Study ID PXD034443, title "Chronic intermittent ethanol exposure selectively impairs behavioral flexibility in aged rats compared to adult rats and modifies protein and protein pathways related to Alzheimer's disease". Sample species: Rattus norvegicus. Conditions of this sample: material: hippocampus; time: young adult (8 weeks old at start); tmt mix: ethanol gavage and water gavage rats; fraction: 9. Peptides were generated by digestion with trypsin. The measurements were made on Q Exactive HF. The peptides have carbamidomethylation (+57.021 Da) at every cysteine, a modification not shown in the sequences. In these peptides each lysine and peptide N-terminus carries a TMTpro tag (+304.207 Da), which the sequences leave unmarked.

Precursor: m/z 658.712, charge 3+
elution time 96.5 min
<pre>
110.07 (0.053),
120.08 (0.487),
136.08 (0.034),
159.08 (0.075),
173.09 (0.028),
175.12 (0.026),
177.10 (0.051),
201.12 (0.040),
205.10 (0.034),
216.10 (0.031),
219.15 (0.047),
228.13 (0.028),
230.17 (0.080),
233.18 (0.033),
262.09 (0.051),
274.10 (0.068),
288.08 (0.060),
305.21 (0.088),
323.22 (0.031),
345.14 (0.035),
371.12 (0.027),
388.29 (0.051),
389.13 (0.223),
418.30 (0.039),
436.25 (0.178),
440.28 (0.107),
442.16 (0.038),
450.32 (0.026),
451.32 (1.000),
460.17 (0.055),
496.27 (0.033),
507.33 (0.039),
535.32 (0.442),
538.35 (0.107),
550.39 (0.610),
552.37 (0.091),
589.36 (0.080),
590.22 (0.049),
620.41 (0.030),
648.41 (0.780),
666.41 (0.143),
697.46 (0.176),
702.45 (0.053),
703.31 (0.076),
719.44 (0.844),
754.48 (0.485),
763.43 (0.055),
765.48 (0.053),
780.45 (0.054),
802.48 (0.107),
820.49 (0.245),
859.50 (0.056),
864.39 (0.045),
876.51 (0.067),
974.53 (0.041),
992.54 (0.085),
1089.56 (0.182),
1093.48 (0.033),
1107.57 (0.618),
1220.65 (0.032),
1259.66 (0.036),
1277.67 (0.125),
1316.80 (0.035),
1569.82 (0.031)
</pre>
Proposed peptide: MVLATGDDLGFVK
Probability correct: 99%
Mods: only the fixed ones
Calculated monoisotopic mass: 1973.1153 Da
Explained intensity: 80%
Bond coverage: 11 of 12
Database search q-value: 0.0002
Source protein: Echinoderm microtubule-associated protein-like 5 (Eml5, Q6ED65)
Residues: 1206-1218
Taxon: Rattus norvegicus
Observed mass: 1973.114 Da
Order taken from the database: G6-D7
Annotation: y1 451.32, b4 719.44, b3 648.41, b8 1107.57, y2 550.39, Imm-F 120.08, y4 754.48, b2 535.32, b5 820.49, internal TGDD 389.13, b8-H2O 1089.56, b1 436.25, y3 697.46, b10 1277.67, b5-H2O 802.48, tag ion 305.21, b7 992.54, internal TG 159.08, internal TGD 274.10, internal GDD 288.08, b6-H2O 859.50, internal GF-CO 177.10, b7-H2O 974.53, a2 507.33, b10-H2O 1259.66, internal ATGD 345.14, internal GF 205.10, b9 1220.65, a3 620.41, internal AT 173.09